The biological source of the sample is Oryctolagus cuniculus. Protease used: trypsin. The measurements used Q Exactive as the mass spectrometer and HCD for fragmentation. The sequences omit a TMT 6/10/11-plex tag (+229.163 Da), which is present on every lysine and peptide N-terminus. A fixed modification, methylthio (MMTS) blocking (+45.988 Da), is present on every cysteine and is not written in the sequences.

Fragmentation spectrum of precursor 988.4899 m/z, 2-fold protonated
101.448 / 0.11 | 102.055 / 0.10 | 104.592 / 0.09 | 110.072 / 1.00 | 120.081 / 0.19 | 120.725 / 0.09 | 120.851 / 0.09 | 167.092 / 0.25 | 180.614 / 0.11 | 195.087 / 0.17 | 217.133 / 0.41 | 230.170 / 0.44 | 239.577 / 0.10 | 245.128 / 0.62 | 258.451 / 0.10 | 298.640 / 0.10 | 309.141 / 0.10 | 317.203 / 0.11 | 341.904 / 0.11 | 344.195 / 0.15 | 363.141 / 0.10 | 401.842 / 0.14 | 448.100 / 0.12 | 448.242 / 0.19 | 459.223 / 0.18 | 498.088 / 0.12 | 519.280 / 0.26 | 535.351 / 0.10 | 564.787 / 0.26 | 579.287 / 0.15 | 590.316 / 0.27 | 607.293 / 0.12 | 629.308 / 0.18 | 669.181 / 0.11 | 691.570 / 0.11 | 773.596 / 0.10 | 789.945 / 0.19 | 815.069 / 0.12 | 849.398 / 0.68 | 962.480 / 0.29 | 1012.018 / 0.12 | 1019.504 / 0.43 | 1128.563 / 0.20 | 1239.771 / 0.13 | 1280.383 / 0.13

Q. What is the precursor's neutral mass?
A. That works out to 1974.965 Da: (m/z − 1.00728) × 2.

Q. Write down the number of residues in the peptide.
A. 17 amino acid residues.

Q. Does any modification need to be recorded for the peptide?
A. Yes, the following: deamidation on N7.

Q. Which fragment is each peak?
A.
| m/z | ion |
|---|---|
| 317.203 | b1 |
| 448.242 | b2 |
| 519.280 | b3 |
| 590.316 | b4 |
| 849.398 | b7 |
| 962.480 | b8 |
| 1019.504 | b9 |
| 629.308 | b11++ |
| 344.195 | int PFV |
| 459.223 | int PFVD |
| 102.055 | imm E |
| 110.072 | imm H |
| 120.081 | imm F |
| 230.170 | whole tag |

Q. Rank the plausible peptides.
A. {"SMAASGN(+0.98)LGHTPFVDEL": 0.98}

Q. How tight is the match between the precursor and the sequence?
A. Calc. m/z 988.4853, error +4.7 ppm.

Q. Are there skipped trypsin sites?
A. No missed cleavages.